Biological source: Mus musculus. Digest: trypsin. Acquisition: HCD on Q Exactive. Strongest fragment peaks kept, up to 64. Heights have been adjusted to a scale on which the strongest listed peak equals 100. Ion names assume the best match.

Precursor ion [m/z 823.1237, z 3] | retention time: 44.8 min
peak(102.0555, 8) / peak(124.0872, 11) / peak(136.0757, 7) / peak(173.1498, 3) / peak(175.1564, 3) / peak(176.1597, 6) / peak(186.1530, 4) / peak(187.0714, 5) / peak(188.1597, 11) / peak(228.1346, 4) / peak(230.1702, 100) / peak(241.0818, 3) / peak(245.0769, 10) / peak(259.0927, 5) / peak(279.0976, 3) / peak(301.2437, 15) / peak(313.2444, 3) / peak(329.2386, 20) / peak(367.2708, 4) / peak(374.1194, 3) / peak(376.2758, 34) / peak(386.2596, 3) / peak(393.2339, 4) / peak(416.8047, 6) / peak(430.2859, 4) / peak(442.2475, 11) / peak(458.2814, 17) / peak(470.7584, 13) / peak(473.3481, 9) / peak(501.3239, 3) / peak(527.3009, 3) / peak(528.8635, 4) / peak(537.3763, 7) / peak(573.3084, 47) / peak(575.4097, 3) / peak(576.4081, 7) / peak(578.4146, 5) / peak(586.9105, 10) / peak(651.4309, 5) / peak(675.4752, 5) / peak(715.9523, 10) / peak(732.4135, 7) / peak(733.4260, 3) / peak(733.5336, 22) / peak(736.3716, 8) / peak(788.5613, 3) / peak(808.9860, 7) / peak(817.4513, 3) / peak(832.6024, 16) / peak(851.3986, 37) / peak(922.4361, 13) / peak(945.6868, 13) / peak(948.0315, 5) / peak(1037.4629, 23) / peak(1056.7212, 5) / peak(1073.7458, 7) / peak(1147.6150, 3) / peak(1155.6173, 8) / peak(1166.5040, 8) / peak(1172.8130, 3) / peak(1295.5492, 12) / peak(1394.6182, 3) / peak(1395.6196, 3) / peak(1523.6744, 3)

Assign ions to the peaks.
230.1702 = whole tag; 573.3084 = b3; 851.3986 = b5; 376.2758 = y1; 1037.4629 = b7; 733.5336 = y2; 329.2386 = b1; 458.2814 = b2; 832.6024 = y3; 301.2437 = a1; 945.6868 = y4; 922.4361 = b6; 1295.5492 = b9; 715.9523 = y8^2+; 586.9105 = y6^2+; 245.0769 = internal ED; 473.3481 = y4^2+; 736.3716 = b4; 1166.5040 = b8; 102.0555 = immonium E; 808.9860 = y10^2+; 136.0757 = immonium Y; 1073.7458 = y5; 537.3763 = y5^2+; 416.8047 = y3^2+; 259.0927 = internal EE; 187.0714 = internal DA; 948.0315 = y12^2+; 1056.7212 = y5-NH3; 651.4309 = y7^2+; 430.2859 = a2; 528.8635 = y5-NH3^2+; 228.1346 = internal VQ; 367.2708 = y2^2+; 1395.6196 = b10 M+1; 1394.6182 = b10; 279.0976 = internal DY; 374.1194 = internal DEE; 241.0818 = internal EE-H2O; 817.4513 = p-NH3^3+; 1172.8130 = y6

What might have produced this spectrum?
[+229.1629]-VEDYDADEEVQLVK[+229.1629]K[+229.1629] (prob. 99%)